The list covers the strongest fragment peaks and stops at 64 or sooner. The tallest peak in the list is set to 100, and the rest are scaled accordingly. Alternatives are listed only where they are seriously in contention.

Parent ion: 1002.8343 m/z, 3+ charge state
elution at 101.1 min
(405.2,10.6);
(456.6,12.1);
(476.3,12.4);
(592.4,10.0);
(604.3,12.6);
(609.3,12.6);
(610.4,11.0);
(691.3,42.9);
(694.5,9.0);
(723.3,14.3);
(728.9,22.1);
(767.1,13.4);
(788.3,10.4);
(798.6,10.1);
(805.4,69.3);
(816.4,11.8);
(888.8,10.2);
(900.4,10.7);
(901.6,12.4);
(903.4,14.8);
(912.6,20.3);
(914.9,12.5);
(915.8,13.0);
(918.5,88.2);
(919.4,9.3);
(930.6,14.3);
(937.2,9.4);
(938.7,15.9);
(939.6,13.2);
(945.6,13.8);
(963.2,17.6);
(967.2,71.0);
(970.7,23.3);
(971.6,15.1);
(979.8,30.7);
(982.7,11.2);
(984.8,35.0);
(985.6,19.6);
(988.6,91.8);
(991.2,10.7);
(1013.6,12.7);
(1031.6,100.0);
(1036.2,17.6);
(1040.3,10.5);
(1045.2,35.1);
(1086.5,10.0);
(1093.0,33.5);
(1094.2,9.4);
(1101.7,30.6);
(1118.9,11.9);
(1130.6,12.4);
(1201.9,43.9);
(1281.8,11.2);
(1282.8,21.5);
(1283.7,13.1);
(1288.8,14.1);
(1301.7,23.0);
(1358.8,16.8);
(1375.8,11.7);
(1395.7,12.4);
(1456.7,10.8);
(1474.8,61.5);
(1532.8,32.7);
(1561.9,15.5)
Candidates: {"[+229.1629]-LIDNLNSSDSSVSSNNVLLNSQADDR": "99%"}
Modified residues: a TMT 6/10/11-plex tag on the N-terminus; Molecular formula: C119[13C]4H205N36[15N]O50; Theoretical neutral mass: 3005.4741 Da; Precursor mass error: +2.3 ppm; Matched intensity: 62%; Protein: Centrosome-associated protein ALMS1 (ALMS1, Q8TCU4); Observed mass: 3005.481 Da; Stretches of unproven order: L1-L5, D24-R26
Assignments:
(405.2,10.6) y3;
(456.6,12.1) ?;
(476.3,12.4) y4;
(592.4,10.0) ?;
(604.3,12.6) y5;
(609.3,12.6) ?;
(610.4,11.0) ?;
(691.3,42.9) y6;
(694.5,9.0) ?;
(723.3,14.3) y13^2+;
(728.9,22.1) ?;
(767.1,13.4) y14^2+;
(788.3,10.4) y7-NH3;
(798.6,10.1) b5;
(805.4,69.3) y7;
(816.4,11.8) ?;
(888.8,10.2) ?;
(900.4,10.7) y8-H2O;
(901.6,12.4) ?;
(903.4,14.8) y17^2+;
(912.6,20.3) b6;
(914.9,12.5) ?;
(915.8,13.0) ?;
(918.5,88.2) y8;
(919.4,9.3) y8 isotope;
(930.6,14.3) ?;
(937.2,9.4) ?;
(938.7,15.9) ?;
(939.6,13.2) ?;
(945.6,13.8) ?;
(963.2,17.6) ?;
(967.2,71.0) ?;
(970.7,23.3) ?;
(971.6,15.1) ?;
(979.8,30.7) b17-H2O^2+;
(982.7,11.2) b7-NH3;
(984.8,35.0) ?;
(985.6,19.6) ?;
(988.6,91.8) b17^2+;
(991.2,10.7) ?;
(1013.6,12.7) ?;
(1031.6,100.0) y9;
(1036.2,17.6) b18-H2O^2+;
(1040.3,10.5) ?;
(1045.2,35.1) b18^2+;
(1086.5,10.0) b8;
(1093.0,33.5) b19-H2O^2+;
(1094.2,9.4) ?;
(1101.7,30.6) b19^2+;
(1118.9,11.9) ?;
(1130.6,12.4) y10;
(1201.9,43.9) ?;
(1281.8,11.2) ?;
(1282.8,21.5) ?;
(1283.7,13.1) ?;
(1288.8,14.1) b10;
(1301.7,23.0) b23^2+;
(1358.8,16.8) y12;
(1375.8,11.7) b11;
(1395.7,12.4) ?;
(1456.7,10.8) ?;
(1474.8,61.5) b12;
(1532.8,32.7) y14;
(1561.9,15.5) b13

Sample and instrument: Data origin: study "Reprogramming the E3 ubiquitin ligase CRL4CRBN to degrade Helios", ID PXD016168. The origin of the sample is Homo sapiens. Experimental condition: run type: fraction series; strain: Jurkat; material: cells; health: T-cell acute lymphoblastic leukemia cell line; time: 4 hours; tmt channels: vehicle (DMSO) x3, ALV1 1 µM, ALV2 1 µM; fraction: 23. Digested with trypsin. These are CID spectra acquired on Orbitrap Fusion Lumos. Expect fragment mass errors of up to 0.5 m/z.